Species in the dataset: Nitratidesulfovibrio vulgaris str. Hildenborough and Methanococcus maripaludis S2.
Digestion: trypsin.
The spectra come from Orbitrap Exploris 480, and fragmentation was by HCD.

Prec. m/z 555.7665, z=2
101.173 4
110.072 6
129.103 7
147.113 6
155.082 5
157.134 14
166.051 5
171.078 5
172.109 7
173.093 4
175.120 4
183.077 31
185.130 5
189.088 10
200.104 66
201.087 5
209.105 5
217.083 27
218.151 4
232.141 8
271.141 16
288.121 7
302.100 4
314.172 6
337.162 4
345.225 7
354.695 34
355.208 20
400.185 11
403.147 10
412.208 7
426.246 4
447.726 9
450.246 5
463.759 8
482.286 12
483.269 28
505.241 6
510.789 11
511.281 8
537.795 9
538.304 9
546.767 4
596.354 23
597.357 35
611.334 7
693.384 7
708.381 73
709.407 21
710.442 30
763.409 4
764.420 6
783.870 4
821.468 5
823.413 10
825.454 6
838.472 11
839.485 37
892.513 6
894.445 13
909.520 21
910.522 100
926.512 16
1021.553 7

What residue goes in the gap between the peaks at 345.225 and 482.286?
Gap: 137.061 | Match: histidine (H) | Residue mass: 137.059

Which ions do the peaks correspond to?
y1 +R = 175.120, y2 +G = 232.141, y3 +I = 345.225, y4 +H = 482.286, y5 +E = 611.334, y6 +P = 708.381, y6 2+ = 354.695, y7 +D = 823.413, y7 2+ = 412.208, y8 +A = 894.445, y8 2+ = 447.726, y9 2+ +D = 505.241, b2 +TD = 217.083, b3 +A = 288.121, b4 +D = 403.147, a2 = 189.088, internal-DAD = 302.100, H immonium = 110.072

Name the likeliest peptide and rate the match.
TDADPEHIGR (high)
Probable co-eluting peptide: AQAEIIGAHAK/2 at m/z 554.81, with y1 = 147.113, b2 = 200.104, y2 = 218.151, b3 = 271.141, y3 = 355.208, b4 = 400.185, y4 = 426.246, y5 = 483.269, y6 = 596.354, y9 = 909.520